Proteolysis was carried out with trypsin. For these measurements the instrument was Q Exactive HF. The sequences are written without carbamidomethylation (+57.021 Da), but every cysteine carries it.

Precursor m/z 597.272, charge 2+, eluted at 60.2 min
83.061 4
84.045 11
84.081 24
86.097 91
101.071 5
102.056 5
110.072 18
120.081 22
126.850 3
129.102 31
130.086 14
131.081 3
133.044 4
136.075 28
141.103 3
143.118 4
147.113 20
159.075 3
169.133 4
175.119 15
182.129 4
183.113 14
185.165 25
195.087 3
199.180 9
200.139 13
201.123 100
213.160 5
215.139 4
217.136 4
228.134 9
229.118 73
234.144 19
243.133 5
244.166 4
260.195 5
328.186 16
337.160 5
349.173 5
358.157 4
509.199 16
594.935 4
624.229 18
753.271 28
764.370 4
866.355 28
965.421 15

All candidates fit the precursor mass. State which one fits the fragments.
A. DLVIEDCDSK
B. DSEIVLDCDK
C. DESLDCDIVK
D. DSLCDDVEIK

The answer is A, DLVIEDCDSK. b and y ions matched in the spectrum: 10 for A, 1 for B, 1 for C and 2 for D.

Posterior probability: 99%
What each peak is: 147.113 -> y1+; 234.144 -> y2+; 349.173 -> y3+; 509.199 -> y4+; 624.229 -> y5+; 753.271 -> y6+; 866.355 -> y7+; 965.421 -> y8+; 229.118 -> b2+; 328.186 -> b3+; 129.102 -> y1-H2O+; 130.086 -> y1-NH3+; 201.123 -> a2+; 185.165 -> internal LV-CO; 213.160 -> internal LV; 215.139 -> internal IE-CO; 243.133 -> internal IE; 84.045 -> Imm-E-H2O; 84.081 -> Imm-K-NH3; 86.097 -> Imm-L/I; 102.056 -> Imm-E; 133.044 -> Imm-C(cam)